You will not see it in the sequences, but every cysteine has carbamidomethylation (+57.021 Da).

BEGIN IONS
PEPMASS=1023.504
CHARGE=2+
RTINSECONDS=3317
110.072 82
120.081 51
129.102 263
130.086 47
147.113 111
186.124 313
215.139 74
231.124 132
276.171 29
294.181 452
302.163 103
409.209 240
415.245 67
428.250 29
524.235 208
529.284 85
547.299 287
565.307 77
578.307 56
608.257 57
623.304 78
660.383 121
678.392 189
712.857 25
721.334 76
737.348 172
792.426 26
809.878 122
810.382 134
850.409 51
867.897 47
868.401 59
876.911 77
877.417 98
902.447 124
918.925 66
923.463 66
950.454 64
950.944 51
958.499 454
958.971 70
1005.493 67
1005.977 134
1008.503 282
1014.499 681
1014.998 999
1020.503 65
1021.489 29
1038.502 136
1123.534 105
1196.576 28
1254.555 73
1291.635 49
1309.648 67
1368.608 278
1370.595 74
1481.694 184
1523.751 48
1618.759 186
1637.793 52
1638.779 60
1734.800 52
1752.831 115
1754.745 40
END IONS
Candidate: EIGKHINMDGTINVDDFK
Confidence in the match: secure
Calculated monoisotopic mass: 2044.9888 Da
Bond coverage: 15 of 17
Protein: U5 small nuclear ribonucleoprotein 200 kDa helicase (SNRNP200, O75643)
Species: Homo sapiens
Precursor neutral mass: 2044.993 Da
Identified fragments: 110.072: immonium H, 120.081: immonium F, 129.102: y1-H2O, 130.086: y1-NH3, 147.113: y1, 186.124: GK internal, 215.139: a2, 276.171: y2-H2O, 294.181: y2, 409.209: y3, 428.250: b4, 524.235: y4, 547.299: b5-H2O, 565.307: b5, 623.304: y5, 660.383: b6-H2O, 678.392: b6, 737.348: y6, 792.426: b7, 809.878: y14++, 810.382: b15-H2O++, 867.897: b16-H2O++, 868.401: b16-NH3++, 876.911: b16++, 877.417: b16++ isotope, 902.447: y16++, 923.463: b8, 950.454: b17++, 958.971: y17++, 1008.503: y9, 1014.499: precursor-H2O++, 1014.998: precursor-NH3++, 1020.503: b9-H2O, 1021.489: b9-NH3, 1038.502: b9, 1123.534: y10, 1196.576: b11, 1254.555: y11, 1291.635: b12-H2O, 1309.648: b12, 1368.608: y12, 1481.694: y13, 1618.759: y14, 1637.793: b15, 1734.800: b16-H2O, 1752.831: b16

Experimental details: The sample comes from Homo sapiens. Experimental condition: extract: whole proteome; method: triplex SILAC (light/medium/heavy), basic reversed-phase fractionation, Q Exactive; silac mix: light DMSO, medium lenalidomide 1 uM, heavy lenalidomide 10 uM; fraction: 05. Protease: trypsin. Peptide fragmentation: HCD.